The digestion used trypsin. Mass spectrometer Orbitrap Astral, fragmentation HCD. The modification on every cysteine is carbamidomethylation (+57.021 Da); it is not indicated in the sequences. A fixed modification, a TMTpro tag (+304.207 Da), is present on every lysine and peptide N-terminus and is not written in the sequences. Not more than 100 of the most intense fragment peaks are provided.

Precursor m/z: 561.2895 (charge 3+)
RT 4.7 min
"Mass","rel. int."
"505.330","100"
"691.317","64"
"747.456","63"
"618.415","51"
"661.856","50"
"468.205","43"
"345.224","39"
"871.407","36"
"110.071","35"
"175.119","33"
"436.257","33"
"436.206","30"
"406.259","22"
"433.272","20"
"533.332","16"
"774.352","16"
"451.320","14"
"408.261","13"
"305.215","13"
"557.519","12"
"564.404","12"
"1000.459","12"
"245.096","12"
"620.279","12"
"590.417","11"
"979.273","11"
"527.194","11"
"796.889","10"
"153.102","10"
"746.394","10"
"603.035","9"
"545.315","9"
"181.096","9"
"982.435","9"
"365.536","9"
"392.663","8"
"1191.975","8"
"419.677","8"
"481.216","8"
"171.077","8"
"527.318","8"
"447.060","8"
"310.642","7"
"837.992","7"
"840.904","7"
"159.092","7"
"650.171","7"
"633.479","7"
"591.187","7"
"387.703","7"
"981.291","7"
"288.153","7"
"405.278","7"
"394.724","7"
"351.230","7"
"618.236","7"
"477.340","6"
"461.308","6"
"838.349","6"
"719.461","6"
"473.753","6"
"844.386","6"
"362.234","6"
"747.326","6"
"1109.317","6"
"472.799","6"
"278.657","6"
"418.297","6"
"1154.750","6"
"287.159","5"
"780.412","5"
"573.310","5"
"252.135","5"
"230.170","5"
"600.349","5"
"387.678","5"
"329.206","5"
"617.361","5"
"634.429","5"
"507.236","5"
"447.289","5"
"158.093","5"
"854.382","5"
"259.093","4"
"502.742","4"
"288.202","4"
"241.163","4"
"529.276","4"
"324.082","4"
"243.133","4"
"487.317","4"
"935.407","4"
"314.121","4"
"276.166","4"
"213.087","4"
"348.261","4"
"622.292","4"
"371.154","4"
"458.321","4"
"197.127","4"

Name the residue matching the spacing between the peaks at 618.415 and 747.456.
A difference of 129.041 is observed; it matches glutamate (E), residue mass 129.043.

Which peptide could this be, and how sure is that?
{"TVIEPM[+15.9949]ACDGLR": "99%"}

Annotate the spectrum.
y1 = 175.119, y2 = 288.202, y3 = 345.224, y5 = 620.279, y5++ = 310.642, y6 = 691.317, y7 = 838.349, y7++ = 419.677, y8 = 935.407, y8++ = 468.205, b1 = 406.259, b2 = 505.330, b3 = 618.415, b4 = 747.456, y1-NH3 = 158.093, y7-CH4SO = 774.352, y7-CH4SO++ = 387.678, y8-CH4SO = 871.407, y8-CH4SO++ = 436.206, b2-H2O = 487.317, a2 = 477.340, a3 = 590.417, a4 = 719.461, internal PM[+15.9949]ACD = 591.187, intact tag = 305.215

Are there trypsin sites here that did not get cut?
No, none.